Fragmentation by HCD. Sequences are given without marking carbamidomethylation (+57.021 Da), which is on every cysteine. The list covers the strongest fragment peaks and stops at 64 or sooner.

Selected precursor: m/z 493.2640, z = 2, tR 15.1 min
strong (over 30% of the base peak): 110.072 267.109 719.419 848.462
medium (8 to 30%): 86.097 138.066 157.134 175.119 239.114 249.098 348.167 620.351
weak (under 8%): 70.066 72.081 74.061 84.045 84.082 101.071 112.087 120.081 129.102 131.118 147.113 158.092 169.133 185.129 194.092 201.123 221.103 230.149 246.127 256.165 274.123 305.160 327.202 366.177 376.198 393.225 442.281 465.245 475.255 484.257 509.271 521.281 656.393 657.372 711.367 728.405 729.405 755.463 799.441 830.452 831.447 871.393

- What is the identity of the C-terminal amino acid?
  R (arginine).

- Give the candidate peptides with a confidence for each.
  HEVVQAFR (prob. 0.99)

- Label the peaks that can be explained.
  imm V: 72.081
imm E-18: 84.045
imm Q: 101.071
imm H: 110.072
imm R-17: 112.087
imm F: 120.081
y1-17: 158.092
y1: 175.119
a2: 239.114
b2-18: 249.098
b2: 267.109
y2-17: 305.160
internal VVQ: 327.202
b3-18: 348.167
b3: 366.177
y3-17: 376.198
y3: 393.225
b4: 465.245
parent-18^2+: 484.257
y4: 521.281
y5: 620.351
y6: 719.419
y7-18: 830.452
y7: 848.462

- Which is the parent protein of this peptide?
  Nucleolar complex protein 2 homolog (NOC2L, Q9Y3T9), residues 171 to 178.

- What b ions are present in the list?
  b2, b3 and b4.